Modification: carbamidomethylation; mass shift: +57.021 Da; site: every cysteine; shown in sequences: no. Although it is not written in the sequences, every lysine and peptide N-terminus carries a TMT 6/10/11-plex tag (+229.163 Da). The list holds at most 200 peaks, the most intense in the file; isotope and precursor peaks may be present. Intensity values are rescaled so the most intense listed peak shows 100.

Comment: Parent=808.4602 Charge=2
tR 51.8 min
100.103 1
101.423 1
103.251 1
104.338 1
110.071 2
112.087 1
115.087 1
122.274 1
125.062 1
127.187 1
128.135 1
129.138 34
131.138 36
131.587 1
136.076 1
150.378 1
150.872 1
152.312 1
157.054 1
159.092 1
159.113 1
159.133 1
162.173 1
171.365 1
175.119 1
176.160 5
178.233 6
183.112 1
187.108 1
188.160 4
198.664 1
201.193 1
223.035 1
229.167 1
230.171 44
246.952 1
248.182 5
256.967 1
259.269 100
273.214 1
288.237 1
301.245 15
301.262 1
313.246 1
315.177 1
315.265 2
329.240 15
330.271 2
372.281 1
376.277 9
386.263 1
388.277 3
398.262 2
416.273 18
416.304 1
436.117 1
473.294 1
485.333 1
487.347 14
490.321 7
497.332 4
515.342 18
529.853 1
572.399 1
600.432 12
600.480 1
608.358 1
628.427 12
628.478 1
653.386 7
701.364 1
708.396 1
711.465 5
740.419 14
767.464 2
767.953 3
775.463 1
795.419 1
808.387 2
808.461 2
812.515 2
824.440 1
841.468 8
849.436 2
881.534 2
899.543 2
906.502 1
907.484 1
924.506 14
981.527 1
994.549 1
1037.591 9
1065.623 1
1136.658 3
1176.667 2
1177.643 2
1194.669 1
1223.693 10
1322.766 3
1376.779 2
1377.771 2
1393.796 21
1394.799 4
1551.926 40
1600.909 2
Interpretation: VSVIM(ox)TSYNK (0.99)
Mods: oxidation on M5 | Chemical formula: C66[13C]8H124N14[15N]2O21S | Calculated mass: 1614.9057 Da | Mass error: +0.1 ppm | Matched intensity: 56% | Backbone bonds with an ion: 9 of 9 | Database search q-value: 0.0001 | From protein: Spore coat polysaccharide biosynthesis protein SpsA (spsA, P39621) | Location: 4-13 | Neutral mass: 1614.906 Da
Peak identities: 128.14 tag reporter, 129.14 tag reporter, 131.14 tag reporter, 136.08 Imm-Y, 230.17 tag ion, 301.25 a1, 329.24 b1, 376.28 y1, 388.28 a2, 398.26 b2-H2O, 416.27 b2, 473.29 y2-NH3, 487.35 a3, 490.32 y2, 497.33 b3-H2O, 515.34 b3, 600.43 a4, 628.43 b4, 653.39 y3, 711.47 b5-CH4SO, 740.42 y4, 775.46 b5, 808.46 precursor++, 812.52 b6-CH4SO, 824.44 y5-NH3, 841.47 y5, 899.54 b7-CH4SO, 924.51 y6-CH4SO, 1037.59 y7-CH4SO, 1136.66 y8-CH4SO, 1223.69 y9-CH4SO

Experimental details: Sample species: Bacillus subtilis PY79. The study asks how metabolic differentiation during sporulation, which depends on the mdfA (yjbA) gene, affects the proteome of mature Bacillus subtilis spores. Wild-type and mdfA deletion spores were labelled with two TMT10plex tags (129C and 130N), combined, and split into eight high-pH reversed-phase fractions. Spores lysed in 8 M urea, reduced with TCEP, alkylated with chloroacetamide, digested with LysC and trypsin, C18 desalted, TMT10plex labelled, high-pH reversed-phase fractionated into 8 fractions; nano-UPLC C18 with Orbitrap Fusion Lumos HCD data-dependent acquisition. Recorded for this sample: strain: PY79; material: mature spores; extract: high pH reversed-phase peptide fraction; fraction: 6. Digestion: trypsin.